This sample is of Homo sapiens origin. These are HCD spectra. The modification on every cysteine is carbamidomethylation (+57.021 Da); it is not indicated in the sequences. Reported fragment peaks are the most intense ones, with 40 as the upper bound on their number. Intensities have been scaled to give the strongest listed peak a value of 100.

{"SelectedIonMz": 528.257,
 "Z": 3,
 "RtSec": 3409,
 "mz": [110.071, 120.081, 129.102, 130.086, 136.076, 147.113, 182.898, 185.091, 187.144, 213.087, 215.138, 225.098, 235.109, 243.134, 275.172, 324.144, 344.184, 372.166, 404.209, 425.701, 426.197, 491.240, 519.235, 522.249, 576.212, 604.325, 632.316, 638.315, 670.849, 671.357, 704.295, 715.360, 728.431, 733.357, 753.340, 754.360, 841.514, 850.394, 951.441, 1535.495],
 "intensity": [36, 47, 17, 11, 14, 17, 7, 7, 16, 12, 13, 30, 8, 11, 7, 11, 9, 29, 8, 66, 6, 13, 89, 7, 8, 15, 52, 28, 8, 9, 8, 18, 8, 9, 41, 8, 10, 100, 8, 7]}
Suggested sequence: HSFFLTPDSFEQK [99%]
Elemental formula: C74H103N17O22; Theoretical neutral mass: 1581.7464 Da; Share of listed intensity explained: 84%; Bond coverage: 10 of 12; Source protein: Alpha-parvin (PARVA, Q9NVD7); Protein positions: 311-323; Taxon: Homo sapiens; Stretches of unproven order: H1-S2, S9-F10
Peak labels: 147.113 (y1), 275.172 (y2), 404.209 (y3), 638.315 (y5), 753.340 (y6), 850.394 (y7), 425.701 (y7++), 951.441 (y8), 225.098 (b2), 372.166 (b3), 519.235 (b4), 632.316 (b5), 129.102 (y1-H2O), 130.086 (y1-NH3), 715.360 (b6-H2O), 491.240 (a4), 604.325 (a5), 522.249 (precursor-H2O+++), 185.091 (internal-PD-CO), 187.144 (internal-LT-CO), 213.087 (internal-PD), 215.138 (internal-LT), 235.109 (internal-SF), 110.071 (imm(H)), 120.081 (imm(F))